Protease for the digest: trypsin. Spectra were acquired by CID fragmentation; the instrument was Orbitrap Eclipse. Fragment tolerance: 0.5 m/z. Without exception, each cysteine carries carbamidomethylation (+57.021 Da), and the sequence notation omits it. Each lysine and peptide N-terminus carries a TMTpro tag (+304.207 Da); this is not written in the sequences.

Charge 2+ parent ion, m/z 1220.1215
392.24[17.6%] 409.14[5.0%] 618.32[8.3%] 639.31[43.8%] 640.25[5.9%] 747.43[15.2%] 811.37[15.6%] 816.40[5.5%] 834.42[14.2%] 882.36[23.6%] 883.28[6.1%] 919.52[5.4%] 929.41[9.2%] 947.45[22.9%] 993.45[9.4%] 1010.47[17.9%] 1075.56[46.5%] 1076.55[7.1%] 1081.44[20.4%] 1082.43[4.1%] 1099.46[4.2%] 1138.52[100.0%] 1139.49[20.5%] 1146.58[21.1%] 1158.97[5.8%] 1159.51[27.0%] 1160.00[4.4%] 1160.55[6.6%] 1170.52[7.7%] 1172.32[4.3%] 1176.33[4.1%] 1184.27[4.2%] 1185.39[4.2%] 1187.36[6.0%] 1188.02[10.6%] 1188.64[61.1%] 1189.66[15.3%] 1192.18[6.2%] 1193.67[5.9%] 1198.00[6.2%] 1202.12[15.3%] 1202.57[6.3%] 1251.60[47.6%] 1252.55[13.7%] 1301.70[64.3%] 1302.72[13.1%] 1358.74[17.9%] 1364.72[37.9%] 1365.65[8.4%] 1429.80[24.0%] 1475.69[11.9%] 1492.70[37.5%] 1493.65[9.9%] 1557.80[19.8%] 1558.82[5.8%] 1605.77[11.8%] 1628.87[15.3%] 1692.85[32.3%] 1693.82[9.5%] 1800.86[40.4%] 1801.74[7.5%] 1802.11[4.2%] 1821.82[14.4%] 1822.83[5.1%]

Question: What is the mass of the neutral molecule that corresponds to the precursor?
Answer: First m/z − 1.00728, then × 2: 2438.228 Da.

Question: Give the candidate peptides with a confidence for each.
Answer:
* SPEESIQLLGAQAGDTESFR (confidence 99%)

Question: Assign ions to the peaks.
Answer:
y11: 1138.52
b9: 1301.70
b8: 1188.64
y12: 1251.60
b7: 1075.56
y5: 639.31
b15: 1800.86
y13: 1364.72
y14: 1492.70
y16: 1692.85
b11: 1429.80
y8: 882.36
b6: 947.45
y11 M+1: 1139.49
y10: 1081.44
b12: 1557.80
b10: 1358.74
y9: 1010.47
b1: 392.24
y7: 811.37
b13: 1628.87
b8 M+1: 1189.66
b4: 747.43
y17: 1821.82
b5: 834.42
y12 M+1: 1252.55
b9 M+1: 1302.72
y14-NH3: 1475.69
y15: 1605.77
y14 M+1: 1493.65
y16 M+1: 1693.82
y9-NH3: 993.45
b6-H2O: 929.41
y13 M+1: 1365.65
b3: 618.32
b8-H2O: 1170.52
b15 M+1: 1801.74
b7 M+1: 1076.55
y8 M+1: 883.28
y5 M+1: 640.25
b12 M+1: 1558.82
b5-H2O: 816.40
a6: 919.52
y17 M+1: 1822.83
y3: 409.14
y10 M+1: 1082.43

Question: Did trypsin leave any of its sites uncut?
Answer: None.

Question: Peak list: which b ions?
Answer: b1, b3, b4, b5, b6, b7, b8, b9, b10, b11, b12, b13 and b15.